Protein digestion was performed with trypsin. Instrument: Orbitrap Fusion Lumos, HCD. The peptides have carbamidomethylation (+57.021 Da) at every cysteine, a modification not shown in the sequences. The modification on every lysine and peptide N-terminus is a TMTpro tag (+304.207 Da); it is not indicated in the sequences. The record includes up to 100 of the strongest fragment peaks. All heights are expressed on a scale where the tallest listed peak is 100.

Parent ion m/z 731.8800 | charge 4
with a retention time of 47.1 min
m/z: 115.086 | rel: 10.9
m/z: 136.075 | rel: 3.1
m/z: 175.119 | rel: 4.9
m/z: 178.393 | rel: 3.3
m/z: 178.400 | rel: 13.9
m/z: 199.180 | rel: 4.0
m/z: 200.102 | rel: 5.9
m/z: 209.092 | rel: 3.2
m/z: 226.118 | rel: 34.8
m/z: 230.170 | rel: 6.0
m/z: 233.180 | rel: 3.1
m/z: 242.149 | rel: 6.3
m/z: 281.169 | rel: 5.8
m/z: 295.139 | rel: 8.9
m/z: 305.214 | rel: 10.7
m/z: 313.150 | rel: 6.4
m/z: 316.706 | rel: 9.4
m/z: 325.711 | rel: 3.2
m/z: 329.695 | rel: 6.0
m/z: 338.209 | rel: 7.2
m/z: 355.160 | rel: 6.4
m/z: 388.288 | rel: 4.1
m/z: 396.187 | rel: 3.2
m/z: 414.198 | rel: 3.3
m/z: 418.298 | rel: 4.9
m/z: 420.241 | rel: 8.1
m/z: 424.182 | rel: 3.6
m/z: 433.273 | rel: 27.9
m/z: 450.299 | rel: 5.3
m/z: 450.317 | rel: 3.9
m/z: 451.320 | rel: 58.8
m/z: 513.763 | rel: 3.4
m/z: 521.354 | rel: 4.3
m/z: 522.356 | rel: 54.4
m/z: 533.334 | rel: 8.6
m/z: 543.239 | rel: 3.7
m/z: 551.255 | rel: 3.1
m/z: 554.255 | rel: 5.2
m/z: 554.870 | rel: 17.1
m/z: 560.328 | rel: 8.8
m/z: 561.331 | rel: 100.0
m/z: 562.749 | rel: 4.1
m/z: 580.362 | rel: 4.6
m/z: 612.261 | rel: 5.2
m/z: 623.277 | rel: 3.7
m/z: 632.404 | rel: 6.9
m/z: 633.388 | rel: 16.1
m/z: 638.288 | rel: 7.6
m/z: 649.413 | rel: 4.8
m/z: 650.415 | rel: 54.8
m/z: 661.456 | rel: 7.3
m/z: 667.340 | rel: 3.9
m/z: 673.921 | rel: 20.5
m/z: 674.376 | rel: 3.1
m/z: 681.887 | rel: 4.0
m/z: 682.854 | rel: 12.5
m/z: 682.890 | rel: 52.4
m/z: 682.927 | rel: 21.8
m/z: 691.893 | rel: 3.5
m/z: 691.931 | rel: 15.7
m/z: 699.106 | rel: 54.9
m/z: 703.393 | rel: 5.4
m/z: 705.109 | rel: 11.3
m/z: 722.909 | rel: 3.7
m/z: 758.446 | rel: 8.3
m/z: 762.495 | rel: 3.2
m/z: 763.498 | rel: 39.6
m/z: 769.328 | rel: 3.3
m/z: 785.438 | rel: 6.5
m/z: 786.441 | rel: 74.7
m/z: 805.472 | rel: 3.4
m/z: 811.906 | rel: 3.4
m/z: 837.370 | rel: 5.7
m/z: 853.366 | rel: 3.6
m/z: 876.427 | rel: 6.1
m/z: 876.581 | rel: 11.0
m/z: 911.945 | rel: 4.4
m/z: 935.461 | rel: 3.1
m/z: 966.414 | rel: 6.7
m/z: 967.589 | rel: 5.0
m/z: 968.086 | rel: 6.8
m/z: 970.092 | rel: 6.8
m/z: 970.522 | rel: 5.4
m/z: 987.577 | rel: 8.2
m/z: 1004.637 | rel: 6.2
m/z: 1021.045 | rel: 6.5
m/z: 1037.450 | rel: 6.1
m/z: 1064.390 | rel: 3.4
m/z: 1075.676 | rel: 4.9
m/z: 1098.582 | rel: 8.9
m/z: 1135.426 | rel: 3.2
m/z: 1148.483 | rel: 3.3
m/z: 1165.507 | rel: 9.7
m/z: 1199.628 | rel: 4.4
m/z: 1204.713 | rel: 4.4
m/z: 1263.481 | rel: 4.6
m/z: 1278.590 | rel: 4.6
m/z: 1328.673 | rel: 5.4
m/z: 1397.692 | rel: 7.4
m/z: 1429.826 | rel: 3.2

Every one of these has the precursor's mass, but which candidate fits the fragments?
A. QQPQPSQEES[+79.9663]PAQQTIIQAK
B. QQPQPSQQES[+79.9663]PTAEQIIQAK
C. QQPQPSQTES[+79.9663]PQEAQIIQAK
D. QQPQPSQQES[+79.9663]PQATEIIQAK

C, which is QQPQPSQTES[+79.9663]PQEAQIIQAK.

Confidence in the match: high
Explained peaks:
451.320  y1 +K
522.356  y2 +A
650.415  y3 +Q
325.711  y3++
763.498  y4 +I
876.581  y5 +I
1004.637  y6 +Q
1075.676  y7 +A
1204.713  y8 +E
1429.826  y10 +PQ
433.273  b1 +Q
561.331  b2 +Q
786.441  b4 +PQ
970.522  b6 +PS
1098.582  b7 +Q
1199.628  b8 +T
1328.673  b9 +E
632.404  y3-H2O
633.388  y3-NH3
1021.045  y16-H3PO4++
1397.692  b10-H3PO4
533.334  a2
758.446  a4
200.102  int. AQ
226.118  int. QP
242.149  int. QI
295.139  int. QPS-H2O
313.150  int. QPS
355.160  int. PQE
414.198  int. PSQT
543.239  int. PSQTE
554.255  int. PQEAQ
667.340  int. PQEAQI
305.214  whole tag